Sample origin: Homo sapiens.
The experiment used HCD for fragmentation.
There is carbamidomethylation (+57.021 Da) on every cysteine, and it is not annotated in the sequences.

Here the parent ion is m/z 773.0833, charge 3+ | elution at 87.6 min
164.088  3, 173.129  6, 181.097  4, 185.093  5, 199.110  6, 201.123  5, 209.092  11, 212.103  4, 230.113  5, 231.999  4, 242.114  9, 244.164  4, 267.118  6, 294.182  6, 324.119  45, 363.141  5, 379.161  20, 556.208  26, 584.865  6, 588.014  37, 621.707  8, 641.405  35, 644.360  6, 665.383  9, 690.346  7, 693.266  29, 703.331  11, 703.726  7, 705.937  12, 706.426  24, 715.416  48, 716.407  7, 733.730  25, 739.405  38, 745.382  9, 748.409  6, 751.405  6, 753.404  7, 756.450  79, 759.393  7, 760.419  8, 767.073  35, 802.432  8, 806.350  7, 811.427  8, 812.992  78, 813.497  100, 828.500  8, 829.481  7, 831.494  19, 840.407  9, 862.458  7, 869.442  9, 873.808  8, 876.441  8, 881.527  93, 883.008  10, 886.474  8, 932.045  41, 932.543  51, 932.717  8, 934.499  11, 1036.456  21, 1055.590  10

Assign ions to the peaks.
- y6, 715.416
- y7, 828.500
- y10^2, 584.865
- y11^2, 641.405
- y12^2, 705.937
- y13^2, 756.450
- y14^2, 812.992
- y15^2, 881.527
- y16^2, 932.045
- y17^3, 665.383
- y18^3, 703.726
- b2, 209.092
- b3, 324.119
- b5, 556.208
- b6, 693.266
- b7, 806.350
- b9, 1036.456
- b13^2, 745.382
- a2, 181.097
- prec-18^3, 767.073
- internal QT-18, 212.103
- internal QT, 230.113
- y14^2 M+1, 813.497
- y16^2 M+1, 932.543

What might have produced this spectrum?
(-17.03)-QPDMTHLTELALRLPLQTRT, probability 99%